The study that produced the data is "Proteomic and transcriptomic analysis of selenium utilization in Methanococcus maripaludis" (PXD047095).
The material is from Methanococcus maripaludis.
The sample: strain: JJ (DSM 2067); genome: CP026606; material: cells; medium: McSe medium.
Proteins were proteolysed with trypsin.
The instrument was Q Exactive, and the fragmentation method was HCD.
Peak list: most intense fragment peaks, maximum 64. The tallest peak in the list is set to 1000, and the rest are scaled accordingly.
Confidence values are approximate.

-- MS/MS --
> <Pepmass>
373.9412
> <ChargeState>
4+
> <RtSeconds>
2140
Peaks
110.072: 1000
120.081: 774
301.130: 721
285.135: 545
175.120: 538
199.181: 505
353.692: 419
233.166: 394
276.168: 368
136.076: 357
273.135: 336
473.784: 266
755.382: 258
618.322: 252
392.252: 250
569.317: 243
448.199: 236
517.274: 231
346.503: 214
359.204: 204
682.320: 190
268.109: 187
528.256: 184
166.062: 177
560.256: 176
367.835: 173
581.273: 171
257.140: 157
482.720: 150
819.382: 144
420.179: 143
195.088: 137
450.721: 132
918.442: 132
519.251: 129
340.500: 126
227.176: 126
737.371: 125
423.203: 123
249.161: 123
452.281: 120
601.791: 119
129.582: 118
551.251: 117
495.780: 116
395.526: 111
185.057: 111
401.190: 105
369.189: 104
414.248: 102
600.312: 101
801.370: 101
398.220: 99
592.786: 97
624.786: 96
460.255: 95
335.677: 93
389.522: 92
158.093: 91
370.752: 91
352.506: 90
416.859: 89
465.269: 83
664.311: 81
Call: IIFHYHTGTM[Oxidation]TR - very strong, 99%
Monoisotopic mass: 1491.7293 Da; Intensity explained: 52%; Protein match: F420-dependent formate dehydrogenase 1 subunit alpha (fdhA1, Q6LXQ1); Residues: 569-580; Species: Methanococcus maripaludis; Measured neutral mass: 1491.736 Da
Peak labels: 110.072 [imm. H] | 120.081 [imm. F] | 129.582 [y2-H2O 2+] | 136.076 [imm. Y] | 158.093 [y1-NH3] | 175.120 [y1] | 199.181 [a2] | 227.176 [b2] | 276.168 [y2] | 359.204 [y3-CH4SO] | 398.220 [internal IFH] | 401.190 [y7-H2O 2+] | 423.203 [y3] | 448.199 [internal FHY] | 460.255 [y4-CH4SO] | 482.720 [y8-H2O 2+] | 517.274 [y5-CH4SO] | 528.256 [y9-CH4SO 2+] | 551.251 [y9-H2O 2+] | 560.256 [y9 2+] | 581.273 [y5] | 618.322 [y6-CH4SO] | 624.786 [y10-H2O 2+] | 664.311 [y6-H2O] | 682.320 [y6] | 755.382 [y7-CH4SO] | 801.370 [y7-H2O] | 819.382 [y7] | 918.442 [y8-CH4SO]